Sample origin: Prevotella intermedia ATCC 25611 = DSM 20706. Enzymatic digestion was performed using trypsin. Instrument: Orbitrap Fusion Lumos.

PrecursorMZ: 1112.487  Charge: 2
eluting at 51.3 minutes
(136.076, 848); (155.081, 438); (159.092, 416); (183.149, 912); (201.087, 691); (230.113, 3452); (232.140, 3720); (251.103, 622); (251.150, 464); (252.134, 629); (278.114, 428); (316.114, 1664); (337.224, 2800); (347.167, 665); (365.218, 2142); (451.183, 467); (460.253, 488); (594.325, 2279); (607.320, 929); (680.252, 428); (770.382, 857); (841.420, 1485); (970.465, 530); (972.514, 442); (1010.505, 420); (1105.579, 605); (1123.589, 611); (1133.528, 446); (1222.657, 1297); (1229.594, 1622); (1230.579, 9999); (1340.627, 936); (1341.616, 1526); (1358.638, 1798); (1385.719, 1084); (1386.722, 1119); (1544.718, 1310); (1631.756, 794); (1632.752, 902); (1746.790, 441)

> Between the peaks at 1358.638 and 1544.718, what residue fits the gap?
gap=186.080; residue=tryptophan (W); residue mass=186.079

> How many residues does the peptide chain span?
18 amino acid residues.

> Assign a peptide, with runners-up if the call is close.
{"AEDYNSWQPYQ(+0.98)AYFLDGR": "very high"}

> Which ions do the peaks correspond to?
ion	m/z
y10	1230.58
y2	232.14
y11	1358.64
b3	316.11
y11-NH3	1341.62
y7	841.42
y12	1544.72
y11-H2O	1340.63
y5	607.32
y13 isotope	1632.75
y6	770.38
immonium Y	136.08
y13	1631.76
b2	201.09
y3	347.17
y8	970.47
y4	460.25
y9	1133.53
internal YN	278.11
b6	680.25
immonium W	159.09

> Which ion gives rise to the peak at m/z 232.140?
The annotation at m/z 232.140 is y2, which stands for the last 2 residues (GR), charge 1+.

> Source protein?
Phosphate-binding protein (CUB97_07545, A0A2M8MA48), residues 246 to 263 (not unique: other genes encoding it, 9).

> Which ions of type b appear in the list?
b2, b3 and b6.

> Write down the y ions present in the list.
y2, y3, y4, y5, y6, y7, y8, y9, y10, y11, y12 and y13.